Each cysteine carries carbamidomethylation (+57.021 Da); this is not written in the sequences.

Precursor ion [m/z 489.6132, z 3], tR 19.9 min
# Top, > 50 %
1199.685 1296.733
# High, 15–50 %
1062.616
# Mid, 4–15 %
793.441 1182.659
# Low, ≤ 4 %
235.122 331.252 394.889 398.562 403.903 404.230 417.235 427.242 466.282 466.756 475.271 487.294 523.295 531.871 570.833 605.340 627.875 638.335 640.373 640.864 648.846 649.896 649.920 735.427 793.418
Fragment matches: 466.282 [y3 +YKR]; 475.271 [y7++]; 1062.616 [y8 +L]; 1199.685 [y9 +H]; 1296.733 [y10 +P]; 466.756 [y7-NH3++]; 523.295 [y8-NH3++]; 1182.659 [y9-NH3]; 235.122 [int. PH]
Top candidate: GIPHLRPTEYKR (0.99)
Calculated mass: 1465.8154 Da
Precursor mass error: +1.6 ppm
Matched intensity: 84%
Backbone bonds with an ion: 5 of 11
Protein match: Large ribosomal subunit protein eL34y (RPL34B, Q9FE65)
Location: 53-64
Organism: Arabidopsis thaliana
Cleavage: one end was not made by the enzyme
Stretches of unproven order: G1-I2, R6-E9, Y10-R12

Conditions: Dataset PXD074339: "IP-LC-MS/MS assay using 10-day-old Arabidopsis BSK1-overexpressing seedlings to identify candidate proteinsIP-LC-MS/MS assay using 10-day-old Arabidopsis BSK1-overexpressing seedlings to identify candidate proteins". Species of origin: Arabidopsis thaliana. The study seeks proteins that interact with the kinase BSK1 in Arabidopsis. Sample details: material: seedlings; time: 10 days; extract: anti-GFP immunoprecipitation. Digest: trypsin. The fragmentation method was CID, and the measurements were made on timsTOF Pro.